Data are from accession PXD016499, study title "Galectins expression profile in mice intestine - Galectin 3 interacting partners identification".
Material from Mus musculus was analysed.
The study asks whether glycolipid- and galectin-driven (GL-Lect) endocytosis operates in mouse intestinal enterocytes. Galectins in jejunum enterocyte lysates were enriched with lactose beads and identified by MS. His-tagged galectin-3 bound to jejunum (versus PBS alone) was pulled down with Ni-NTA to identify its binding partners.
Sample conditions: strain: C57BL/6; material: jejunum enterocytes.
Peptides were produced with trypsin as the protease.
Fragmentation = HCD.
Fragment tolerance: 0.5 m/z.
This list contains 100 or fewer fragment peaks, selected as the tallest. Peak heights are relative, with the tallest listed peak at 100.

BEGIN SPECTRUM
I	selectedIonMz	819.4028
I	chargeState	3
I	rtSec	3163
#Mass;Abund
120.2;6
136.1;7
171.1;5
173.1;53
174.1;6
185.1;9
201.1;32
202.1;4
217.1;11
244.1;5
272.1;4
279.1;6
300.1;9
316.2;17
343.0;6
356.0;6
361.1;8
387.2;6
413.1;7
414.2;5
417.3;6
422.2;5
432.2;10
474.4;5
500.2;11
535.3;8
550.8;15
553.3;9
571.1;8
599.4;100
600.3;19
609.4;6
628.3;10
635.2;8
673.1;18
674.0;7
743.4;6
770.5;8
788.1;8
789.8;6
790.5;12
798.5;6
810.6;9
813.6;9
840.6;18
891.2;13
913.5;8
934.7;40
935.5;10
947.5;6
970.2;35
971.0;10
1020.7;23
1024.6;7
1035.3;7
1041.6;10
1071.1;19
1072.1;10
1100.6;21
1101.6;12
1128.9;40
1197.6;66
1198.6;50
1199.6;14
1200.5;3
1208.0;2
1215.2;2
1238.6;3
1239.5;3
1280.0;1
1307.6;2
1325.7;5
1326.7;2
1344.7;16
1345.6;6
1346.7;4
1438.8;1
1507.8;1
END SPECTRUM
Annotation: 120.2 imm(F) | 136.1 imm(Y) | 173.1 a2 | 201.1 b2 | 217.1 y3++ | 316.2 b3 | 417.3 b4 | 432.2 y3 | 500.2 b5-H2O | 550.8 y10++ | 599.4 y11++ | 673.1 y12++ | 813.6 prec-H2O+++ | 840.6 y15++ | 891.2 y16++ | 934.7 y17++ | 970.2 y18++ | 1020.7 y19++ | 1071.1 y20++ | 1100.6 y10 | 1101.6 y10 M+1 | 1128.9 y21++ | 1197.6 y11 | 1198.6 y11 M+1 | 1344.7 y12 | 1345.6 y12 M+1 | 1507.8 y13
Top candidate: SLDTTASTTAYFPPGATLNDREK
How sure: firm
Error: -0.1 ppm | Bonds covered: 12 of 22 | Protein: DnaJ homolog subfamily C member 10 (Dnajc10, Q9DC23) | Residues: 303-325 | Organism: Mus musculus | Observed mass: 2455.187 Da